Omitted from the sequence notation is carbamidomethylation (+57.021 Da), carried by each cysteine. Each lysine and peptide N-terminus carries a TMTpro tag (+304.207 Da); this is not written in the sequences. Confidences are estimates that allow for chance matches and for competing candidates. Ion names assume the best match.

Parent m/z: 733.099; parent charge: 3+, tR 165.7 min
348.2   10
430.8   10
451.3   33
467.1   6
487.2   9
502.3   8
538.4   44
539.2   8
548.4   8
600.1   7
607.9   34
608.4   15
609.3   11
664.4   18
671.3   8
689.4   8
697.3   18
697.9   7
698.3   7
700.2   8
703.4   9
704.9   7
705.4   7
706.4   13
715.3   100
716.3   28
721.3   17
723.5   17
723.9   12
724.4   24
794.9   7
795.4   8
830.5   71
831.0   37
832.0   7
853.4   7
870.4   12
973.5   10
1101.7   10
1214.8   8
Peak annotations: y1 = 451.3 | y2 = 538.4 | y4 = 723.5 | y5 = 870.4 | b6(2+) = 430.8 | b7 = 973.5 | b7(2+) = 487.2 | b8 = 1101.7 | b9 = 1214.8 | b9(2+) = 607.9 | b10(2+) = 664.4 | b12(2+) = 795.4 | b13(2+) = 830.5 | y4-18 = 705.4 | y4-17 = 706.4 | y5-17 = 853.4 | y2 iso1 = 539.2
Possible sequences:
1) GGSQILLQLLM(+15.99)NASK (confidence 99%)
Modifications: oxidation on M11
Calculated mass: 2196.2797 Da
Matched intensity: 46%
Backbone bonds with an ion: 9 of 14
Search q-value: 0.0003
Source protein: Cytosolic carboxypeptidase 1 (AGTPBP1, Q9UPW5)
Observed mass: 2196.275 Da
Order not fixed by the main ion series: G1-L6

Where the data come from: Organism(s): Homo sapiens. Recorded for this sample: strain: Ramos; material: cells; extract: streptavidin enrichment of probe-labelled proteins (protein-directed ABPP); method: TMT multiplex, MS3, Orbitrap; multiplexed conditions: DMSO or competitors FWG-1A, FWG-1B, FWG-2A, FWG-2B (50 µM, 3 h) followed by alkyne probes FWG-3A, FWG-3B, FWG-4A, FWG-4B (10 µM, 1 h); fraction: 03. The enzyme used for digestion was trypsin. MS/MS fragmentation: CID. MS2 resolution: low (0.5 m/z tolerance).